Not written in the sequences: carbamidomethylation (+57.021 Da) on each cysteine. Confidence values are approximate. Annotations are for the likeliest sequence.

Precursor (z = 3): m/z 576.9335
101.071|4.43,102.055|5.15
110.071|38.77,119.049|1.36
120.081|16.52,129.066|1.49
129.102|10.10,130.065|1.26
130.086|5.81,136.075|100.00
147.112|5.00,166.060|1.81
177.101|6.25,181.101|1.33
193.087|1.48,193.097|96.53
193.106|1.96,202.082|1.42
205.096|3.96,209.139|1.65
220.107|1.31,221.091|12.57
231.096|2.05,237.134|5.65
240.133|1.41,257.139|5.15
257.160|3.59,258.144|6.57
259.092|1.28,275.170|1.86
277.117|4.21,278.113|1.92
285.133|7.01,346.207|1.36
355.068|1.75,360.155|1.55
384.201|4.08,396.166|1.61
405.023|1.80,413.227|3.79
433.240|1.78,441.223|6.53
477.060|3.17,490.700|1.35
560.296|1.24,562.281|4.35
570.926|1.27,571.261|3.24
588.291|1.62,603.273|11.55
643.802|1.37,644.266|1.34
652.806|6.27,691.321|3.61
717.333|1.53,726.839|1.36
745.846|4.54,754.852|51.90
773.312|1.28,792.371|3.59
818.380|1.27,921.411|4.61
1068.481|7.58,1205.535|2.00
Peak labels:
immonium Q 101.071
immonium E 102.055
immonium H 110.071
immonium F 120.081
y1-H2O 129.102
y1-NH3 130.086
immonium Y 136.075
y1 147.112
GF-CO internal 177.101
a2 193.097
GF internal 205.096
VH-CO internal 209.139
b2 221.091
ET internal 231.096
VH internal 237.134
HF-CO internal 257.139
y2-H2O 257.160
y2-NH3 258.144
EE internal 259.092
y2 275.170
FE internal 277.117
b3 278.113
HF internal 285.133
y3 346.207
FVH internal 384.201
y4 433.240
GFVH internal 441.223
y5 562.281
parent-H2O+++ 570.926
parent-NH3+++ 571.261
y10++ 603.273
y11-H2O++ 643.802
y11++ 652.806
y6 691.321
y12-H2O++ 717.333
y13-H2O++ 745.846
y13++ 754.852
y7 792.371
y8 921.411
y9 1068.481
y10 1205.535
Shortlist:
1. GYGFVHFETEESAQK, probability 0.99
PTMs: none
Chemical formula: C78H109N19O26
Calculated monoisotopic mass: 1727.7791 Da
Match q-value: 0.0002
Residues the ladder does not order: G1-Y2

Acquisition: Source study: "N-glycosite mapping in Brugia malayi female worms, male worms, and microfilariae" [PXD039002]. Sample species: Brugia malayi. For digestion, trypsin was used. These are HCD spectra acquired on Q Exactive.